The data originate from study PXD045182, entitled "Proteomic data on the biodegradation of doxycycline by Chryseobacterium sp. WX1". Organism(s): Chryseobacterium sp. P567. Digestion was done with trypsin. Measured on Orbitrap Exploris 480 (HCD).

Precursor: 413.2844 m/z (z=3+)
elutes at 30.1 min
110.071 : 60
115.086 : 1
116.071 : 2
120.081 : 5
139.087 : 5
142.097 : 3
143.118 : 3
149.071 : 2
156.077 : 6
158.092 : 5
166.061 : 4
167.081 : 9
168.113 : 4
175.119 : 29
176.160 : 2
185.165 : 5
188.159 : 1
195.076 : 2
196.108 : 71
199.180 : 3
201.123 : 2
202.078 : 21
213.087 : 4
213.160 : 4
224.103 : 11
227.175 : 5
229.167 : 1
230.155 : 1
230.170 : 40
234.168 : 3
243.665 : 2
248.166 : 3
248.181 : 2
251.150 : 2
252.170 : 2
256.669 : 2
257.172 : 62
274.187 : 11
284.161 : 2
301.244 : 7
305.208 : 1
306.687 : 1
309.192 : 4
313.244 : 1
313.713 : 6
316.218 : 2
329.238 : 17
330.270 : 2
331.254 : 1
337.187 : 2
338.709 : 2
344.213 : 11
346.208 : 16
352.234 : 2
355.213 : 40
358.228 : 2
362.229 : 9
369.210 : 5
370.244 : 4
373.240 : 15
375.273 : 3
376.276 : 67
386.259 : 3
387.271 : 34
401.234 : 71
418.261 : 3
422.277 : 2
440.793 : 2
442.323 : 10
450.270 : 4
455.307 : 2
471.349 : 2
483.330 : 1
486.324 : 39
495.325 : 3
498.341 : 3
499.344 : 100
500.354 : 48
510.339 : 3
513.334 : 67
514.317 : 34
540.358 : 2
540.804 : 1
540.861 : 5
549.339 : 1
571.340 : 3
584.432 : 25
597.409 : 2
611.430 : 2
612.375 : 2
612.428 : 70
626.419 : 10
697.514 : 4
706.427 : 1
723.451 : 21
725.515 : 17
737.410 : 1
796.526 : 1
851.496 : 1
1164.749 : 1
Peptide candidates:
1. [TMT6plex]-VAVLIHK[TMT6plex] | 80%
Assigned peaks: 110.071 [imm H] | 230.170 [whole tag] | 257.172 [y2^2] | 301.244 [a1] | 313.713 [y3^2] | 329.238 [b1] | 376.276 [y1] | 455.307 [y6^2] | 471.349 [a3] | 495.325 [y2-18] | 499.344 [b3] | 513.334 [y2] | 584.432 [a4] | 612.428 [b4] | 626.419 [y3] | 697.514 [a5] | 725.515 [b5]